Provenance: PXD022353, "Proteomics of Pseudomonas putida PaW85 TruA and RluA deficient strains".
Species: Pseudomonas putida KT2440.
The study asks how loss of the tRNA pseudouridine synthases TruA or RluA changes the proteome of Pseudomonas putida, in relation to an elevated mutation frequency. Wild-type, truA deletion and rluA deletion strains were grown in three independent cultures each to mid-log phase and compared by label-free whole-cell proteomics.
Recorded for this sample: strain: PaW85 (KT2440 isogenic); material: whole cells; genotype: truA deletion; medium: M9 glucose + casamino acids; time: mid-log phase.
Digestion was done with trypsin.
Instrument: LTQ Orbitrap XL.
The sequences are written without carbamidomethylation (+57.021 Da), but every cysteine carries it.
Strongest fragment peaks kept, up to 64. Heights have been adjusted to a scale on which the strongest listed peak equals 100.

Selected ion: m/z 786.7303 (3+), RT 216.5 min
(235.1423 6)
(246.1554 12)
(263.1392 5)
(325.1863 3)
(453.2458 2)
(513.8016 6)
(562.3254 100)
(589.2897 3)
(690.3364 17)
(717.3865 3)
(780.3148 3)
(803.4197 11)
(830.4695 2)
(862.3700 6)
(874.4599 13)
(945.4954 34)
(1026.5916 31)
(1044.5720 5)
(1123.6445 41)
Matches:
#1 VTAWGSEMPLNQVAAITVEDAR (90%)
Modifications: none | Molecular formula: C102H164N28O34S | Mass error: +0.2 ppm | Intensity explained: 35% | Cleavages seen: 8 of 21 | Protein match: Ribosome-recycling factor (frr, Q88MH7) | Precursor neutral mass: 2357.169 Da
Peaks accounted for:
(235.1423 6) <none>
(246.1554 12) <y_2>
(263.1392 5) <none>
(325.1863 3) <int PLN>
(453.2458 2) <int PLNQ>
(513.8016 6) <none>
(562.3254 100) <none>
(589.2897 3) <y_5>
(690.3364 17) <y_6>
(717.3865 3) <none>
(780.3148 3) <none>
(803.4197 11) <y_7>
(830.4695 2) <none>
(862.3700 6) <b_8>
(874.4599 13) <y_8>
(945.4954 34) <y_9>
(1026.5916 31) <none>
(1044.5720 5) <y_10>
(1123.6445 41) <none>